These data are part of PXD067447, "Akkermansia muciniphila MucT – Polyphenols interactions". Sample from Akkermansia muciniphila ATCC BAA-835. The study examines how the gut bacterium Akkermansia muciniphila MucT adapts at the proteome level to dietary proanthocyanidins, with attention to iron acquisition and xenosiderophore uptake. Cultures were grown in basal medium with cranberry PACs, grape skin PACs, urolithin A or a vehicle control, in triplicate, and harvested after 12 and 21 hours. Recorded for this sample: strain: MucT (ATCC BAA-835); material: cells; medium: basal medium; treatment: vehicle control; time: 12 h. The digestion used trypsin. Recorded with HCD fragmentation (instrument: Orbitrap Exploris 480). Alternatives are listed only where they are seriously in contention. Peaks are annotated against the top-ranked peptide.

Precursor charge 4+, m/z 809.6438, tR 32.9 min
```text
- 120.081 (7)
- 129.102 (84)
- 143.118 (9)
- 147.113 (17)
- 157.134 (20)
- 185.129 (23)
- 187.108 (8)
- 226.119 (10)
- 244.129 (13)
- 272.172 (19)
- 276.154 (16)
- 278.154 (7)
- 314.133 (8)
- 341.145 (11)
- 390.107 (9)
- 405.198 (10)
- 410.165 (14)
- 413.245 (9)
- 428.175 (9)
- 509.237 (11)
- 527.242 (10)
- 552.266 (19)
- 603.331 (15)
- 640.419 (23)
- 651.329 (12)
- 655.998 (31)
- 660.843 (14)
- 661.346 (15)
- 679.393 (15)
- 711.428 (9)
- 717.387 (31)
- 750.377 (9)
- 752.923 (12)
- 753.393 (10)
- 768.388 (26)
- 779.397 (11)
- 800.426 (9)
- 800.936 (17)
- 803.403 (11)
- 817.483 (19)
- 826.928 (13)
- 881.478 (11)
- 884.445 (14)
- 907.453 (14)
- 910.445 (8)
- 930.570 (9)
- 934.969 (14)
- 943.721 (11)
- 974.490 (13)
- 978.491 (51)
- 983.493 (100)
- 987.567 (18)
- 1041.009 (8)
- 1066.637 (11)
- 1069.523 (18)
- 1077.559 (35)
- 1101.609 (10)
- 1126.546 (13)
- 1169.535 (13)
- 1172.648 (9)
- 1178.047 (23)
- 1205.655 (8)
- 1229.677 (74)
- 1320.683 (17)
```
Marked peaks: y1 (147.113); y2 (278.154); y8 (987.567); y9 (1101.609); y10 (1172.648); y13++ (753.393); y14++ (826.928); y15++ (884.445); y16++ (934.969); y17++ (983.493); y17+++ (655.998); y18++ (1041.009); y19++ (1069.523); y20++ (1126.546); y21++ (1178.047); b2 (187.108); b3 (244.129); b6 (527.242); b9 (768.388); b10 (881.478); y1-H2O (129.102); y17-H2O++ (974.490); y21-NH3++ (1169.535); b3-H2O (226.119); b6-H2O (509.237); b9-H2O (750.377); int(DPT) (314.133); int(NPE) (341.145); int(CNGD) (390.107); Imm-F (120.081)
ID: VSGPADIAGICNGDPTDFTTMANPENKKIMK
Confidence: 0.99
Modified residues: none
Molecular formula: C137H223N37O47S3
Calculated monoisotopic mass: 3234.5359 Da
Matched intensity: 48%
Bond coverage: 18 of 30
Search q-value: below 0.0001
From protein: Glycoside hydrolase family 2 sugar binding (Amuc_0290, B2UMS6)
Position in protein: 915-945
Protein's organism: Akkermansia muciniphila
Neutral mass: 3234.546 Da
Order taken from the database: V1-S2, P4-D6, I7-G9, T19-M21, P24-I29
Probable co-eluting peptide: AIIDKVAQQVFEEK [z=2] - b2 (185.129); y2 (276.154); y3 (405.198); y4 (552.266); y6 (779.397); y7 (907.453); y8 (978.491); y9 (1077.559); y10 (1205.655); y11 (1320.683)